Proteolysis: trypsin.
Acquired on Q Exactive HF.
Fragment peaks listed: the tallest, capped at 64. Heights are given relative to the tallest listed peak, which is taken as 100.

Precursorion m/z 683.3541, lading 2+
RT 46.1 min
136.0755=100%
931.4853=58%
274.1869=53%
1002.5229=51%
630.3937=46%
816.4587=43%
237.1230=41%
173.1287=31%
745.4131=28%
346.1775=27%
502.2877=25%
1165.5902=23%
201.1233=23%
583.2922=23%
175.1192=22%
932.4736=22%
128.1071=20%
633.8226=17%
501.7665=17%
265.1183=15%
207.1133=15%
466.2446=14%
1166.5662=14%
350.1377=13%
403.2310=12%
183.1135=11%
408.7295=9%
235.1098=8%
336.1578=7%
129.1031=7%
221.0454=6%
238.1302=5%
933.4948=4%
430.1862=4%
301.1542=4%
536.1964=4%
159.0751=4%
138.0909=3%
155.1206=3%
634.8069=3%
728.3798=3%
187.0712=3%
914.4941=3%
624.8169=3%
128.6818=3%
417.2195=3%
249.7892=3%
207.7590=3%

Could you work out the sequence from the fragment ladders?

A precursor at m/z 683.3541 with charge 2+ means a neutral mass of 1364.694 Da.

Take water plus a proton (19.018) as the start and read the y series from the C-terminus:
y1 175.1192: +156.1014 = R
y2 274.1869: +99.0677 = V
y3 403.2310: +129.0441 = E
y5 630.3937: +227.1627 = a gap that may be K + V (this step gives no order)
y6 745.4131: +115.0194 = D
y7 816.4587: +71.0456 = A
y8 931.4853: +115.0266 = D
y9 1002.5229: +71.0376 = A
y10 1165.5902: +163.0673 = Y
Subtract the last y ion from the whole peptide (MH+): 200.11 = a gap that may be L/I + S, or T + V (this step gives no order)

From these steps alone: <gap 200.11>YADAD<gap 227.1627>EVR.

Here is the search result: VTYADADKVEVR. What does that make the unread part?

200.11 Da is VT, whose residues add up to 200.116.
227.1627 Da is KV, whose residues add up to 227.163.
Whole peptide: calculated 1364.694 Da, measured 1364.694.

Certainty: confident
Peak labels: immonium Y 136.08 | y8 931.49 | y2 274.19 | y9 1002.52 | y5 630.39 | y7 816.46 | int(TY-28) 237.12 | a2 173.13 | y6 745.41 | b3-18 346.18 | y10 1165.59 | b2 201.12 | y10^2 583.29 | y1 175.12 | y11^2 633.82 | y9^2 501.77 | int(TY) 265.12 | int(YA-28) 207.11 | y8^2 466.24 | int(YAD) 350.14 | y3 403.23 | b2-18 183.11 | y7^2 408.73 | int(YA) 235.11 | int(TYA) 336.16 | int(AD-28) 159.08 | int(AD) 187.07 | y11-18^2 624.82 | b4-18 417.22